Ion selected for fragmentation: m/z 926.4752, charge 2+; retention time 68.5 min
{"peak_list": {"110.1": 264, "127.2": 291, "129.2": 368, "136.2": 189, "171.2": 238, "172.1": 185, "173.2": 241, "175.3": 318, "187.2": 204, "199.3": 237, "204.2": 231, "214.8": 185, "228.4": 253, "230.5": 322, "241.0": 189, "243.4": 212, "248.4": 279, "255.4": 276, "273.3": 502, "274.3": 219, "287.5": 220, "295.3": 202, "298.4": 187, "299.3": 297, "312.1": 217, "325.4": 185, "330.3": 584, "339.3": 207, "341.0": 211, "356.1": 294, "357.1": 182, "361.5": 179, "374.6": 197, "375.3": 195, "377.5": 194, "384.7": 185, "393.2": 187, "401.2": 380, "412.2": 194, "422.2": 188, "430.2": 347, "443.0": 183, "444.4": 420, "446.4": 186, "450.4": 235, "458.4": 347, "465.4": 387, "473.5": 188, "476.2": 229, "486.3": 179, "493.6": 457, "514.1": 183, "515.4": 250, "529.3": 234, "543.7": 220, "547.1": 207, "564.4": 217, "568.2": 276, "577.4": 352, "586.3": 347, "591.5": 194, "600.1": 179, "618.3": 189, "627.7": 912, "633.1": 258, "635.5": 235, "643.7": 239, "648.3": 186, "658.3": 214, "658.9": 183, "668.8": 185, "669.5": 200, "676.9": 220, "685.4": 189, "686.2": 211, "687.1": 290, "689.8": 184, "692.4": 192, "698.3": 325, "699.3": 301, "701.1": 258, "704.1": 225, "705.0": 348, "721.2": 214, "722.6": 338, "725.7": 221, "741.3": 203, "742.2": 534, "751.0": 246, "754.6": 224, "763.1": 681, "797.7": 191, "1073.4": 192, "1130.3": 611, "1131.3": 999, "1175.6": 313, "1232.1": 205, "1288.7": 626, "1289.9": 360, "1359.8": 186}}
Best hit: TK[Carbamyl]GYAGTPGFMAPELLR (65%); or [Carbamyl]-TKGYAGTPGFMAPELLR (20%)
Positional isomers that this scan does not fully resolve.
Ions assigned for the leading candidate:
627.7  y5
1288.7  y12
330.3  b3
273.3  b2
493.6  b4
465.4  a4
401.2  y3
1289.9  y12 M+1
722.6  b7
698.3  y6
175.3  y1
255.4  b2-H2O
476.2  b4-NH3
564.4  b5
136.2  imm Y
1359.8  y13

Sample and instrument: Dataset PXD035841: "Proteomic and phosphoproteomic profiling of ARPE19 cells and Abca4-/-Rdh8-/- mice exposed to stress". The study's record names Homo sapiens and Mus musculus. Sample conditions: genotype: Abca4-/-Rdh8-/- double knockout; material: retina. Digestion was done with trypsin. Tandem mass spectra were obtained on Orbitrap Fusion Lumos by means of HCD fragmentation. Fragment tolerance: 0.5 m/z.